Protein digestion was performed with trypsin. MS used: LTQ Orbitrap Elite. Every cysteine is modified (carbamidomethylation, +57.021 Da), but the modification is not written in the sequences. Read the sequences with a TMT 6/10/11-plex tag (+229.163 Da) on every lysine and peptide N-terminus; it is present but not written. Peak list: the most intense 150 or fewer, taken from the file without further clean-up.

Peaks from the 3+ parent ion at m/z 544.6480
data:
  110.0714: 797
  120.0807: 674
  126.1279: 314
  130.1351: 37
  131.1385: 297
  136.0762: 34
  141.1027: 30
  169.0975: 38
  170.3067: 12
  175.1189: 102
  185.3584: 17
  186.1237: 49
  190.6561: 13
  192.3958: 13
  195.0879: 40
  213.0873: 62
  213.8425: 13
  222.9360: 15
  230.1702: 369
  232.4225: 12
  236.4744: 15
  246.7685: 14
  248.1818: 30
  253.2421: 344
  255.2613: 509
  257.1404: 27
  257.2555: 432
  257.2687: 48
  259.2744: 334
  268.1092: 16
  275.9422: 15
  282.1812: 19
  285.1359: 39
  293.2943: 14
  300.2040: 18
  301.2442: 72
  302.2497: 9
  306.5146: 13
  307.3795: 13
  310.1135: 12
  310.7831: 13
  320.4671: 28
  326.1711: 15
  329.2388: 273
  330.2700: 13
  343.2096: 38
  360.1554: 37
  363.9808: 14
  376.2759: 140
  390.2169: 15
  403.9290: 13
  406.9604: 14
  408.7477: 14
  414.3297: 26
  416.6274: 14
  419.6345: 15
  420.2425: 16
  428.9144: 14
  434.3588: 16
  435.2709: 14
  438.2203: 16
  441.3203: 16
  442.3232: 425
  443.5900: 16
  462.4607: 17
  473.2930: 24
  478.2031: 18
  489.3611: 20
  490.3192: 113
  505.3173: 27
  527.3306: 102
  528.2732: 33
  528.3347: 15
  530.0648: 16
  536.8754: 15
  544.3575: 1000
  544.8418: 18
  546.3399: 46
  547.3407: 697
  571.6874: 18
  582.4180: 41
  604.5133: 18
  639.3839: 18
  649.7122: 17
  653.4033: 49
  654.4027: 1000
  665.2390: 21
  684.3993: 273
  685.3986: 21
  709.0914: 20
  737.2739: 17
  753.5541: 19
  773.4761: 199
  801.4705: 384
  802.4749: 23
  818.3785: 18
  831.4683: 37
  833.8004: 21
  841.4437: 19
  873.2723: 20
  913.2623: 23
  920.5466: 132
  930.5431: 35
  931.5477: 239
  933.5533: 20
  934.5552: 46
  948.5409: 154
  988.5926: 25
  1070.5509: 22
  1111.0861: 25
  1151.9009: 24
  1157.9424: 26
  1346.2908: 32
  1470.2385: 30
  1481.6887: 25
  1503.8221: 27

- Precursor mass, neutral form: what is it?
  1630.922 Da [(m/z − 1.00728) × 3].

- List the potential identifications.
  VLPDFFHGNK
Probability: 99%

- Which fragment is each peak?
  110.0714 -> imm. H, 120.0807 -> imm. F, 126.1279 -> reporter ion, 130.1351 -> reporter ion, 131.1385 -> reporter ion, 195.0879 -> int. HG, 213.0873 -> int. PD, 230.1702 -> tag ion, 257.1404 -> int. FH-CO, 285.1359 -> int. FH, 301.2442 -> a1+, 302.2497 -> a1+ iso1, 326.1711 -> int. LPD, 329.2388 -> b1+, 360.1554 -> int. PDF, 376.2759 -> y1+, 414.3297 -> a2+, 442.3232 -> b2+, 473.2930 -> y2-NH3+, 490.3192 -> y2+, 547.3407 -> y3+, 654.4027 -> b4+, 684.3993 -> y4+, 685.3986 -> y4+ iso1, 773.4761 -> a5+, 801.4705 -> b5+, 802.4749 -> b5+ iso1, 831.4683 -> y5+, 920.5466 -> a6+, 948.5409 -> b6+

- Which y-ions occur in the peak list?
  y1, y2, y3, y4 and y5.

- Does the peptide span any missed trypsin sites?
  No.

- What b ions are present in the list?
  b1, b2, b4, b5 and b6.

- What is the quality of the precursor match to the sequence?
  Calculated m/z 544.6485 implies an error of -0.9 ppm.